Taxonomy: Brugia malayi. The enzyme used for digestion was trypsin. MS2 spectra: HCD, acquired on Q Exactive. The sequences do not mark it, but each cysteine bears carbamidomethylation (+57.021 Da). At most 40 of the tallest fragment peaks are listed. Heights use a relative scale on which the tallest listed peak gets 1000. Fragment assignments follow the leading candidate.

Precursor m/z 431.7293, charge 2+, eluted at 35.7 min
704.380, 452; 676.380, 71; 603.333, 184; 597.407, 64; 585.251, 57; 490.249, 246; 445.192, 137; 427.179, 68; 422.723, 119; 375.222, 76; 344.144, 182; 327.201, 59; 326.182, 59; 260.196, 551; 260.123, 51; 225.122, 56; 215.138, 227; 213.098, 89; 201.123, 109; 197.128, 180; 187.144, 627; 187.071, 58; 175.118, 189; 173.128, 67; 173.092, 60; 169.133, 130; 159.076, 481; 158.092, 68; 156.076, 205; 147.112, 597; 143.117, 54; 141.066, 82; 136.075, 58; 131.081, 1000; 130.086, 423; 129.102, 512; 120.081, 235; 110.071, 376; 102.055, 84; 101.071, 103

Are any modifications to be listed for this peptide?
No reportable modification.

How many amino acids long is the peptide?
Its length is 8 residues.

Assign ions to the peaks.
{"129.102": "y1-18", "130.086": "y1-17", "131.081": "a2", "141.066": "b2-18", "147.112": "y1", "159.076": "b2", "173.092": "AT internal", "187.144": "TI-28 internal", "197.128": "TI-18 internal", "215.138": "TI internal", "260.123": "b3", "260.196": "y2", "344.144": "IDD internal", "375.222": "y3", "422.723": "prec-18^2", "445.192": "TIDD internal", "490.249": "y4", "585.251": "b6-18", "603.333": "y5", "704.380": "y6"}

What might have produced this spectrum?
SATIDDIK
Reliability: secure, 99%

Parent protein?
Bm7103 (Bma-hrpf-2.1, A0A0I9N7L0), residues 99 to 106.

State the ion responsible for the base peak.
Ion: a2. m/z: 131.081. Corresponds to the first 2 residues (SA), charge 1+, minus CO.

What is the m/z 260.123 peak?
The signal at m/z 260.123 is annotated b3: the first 3 residues (SAT), charge 1+.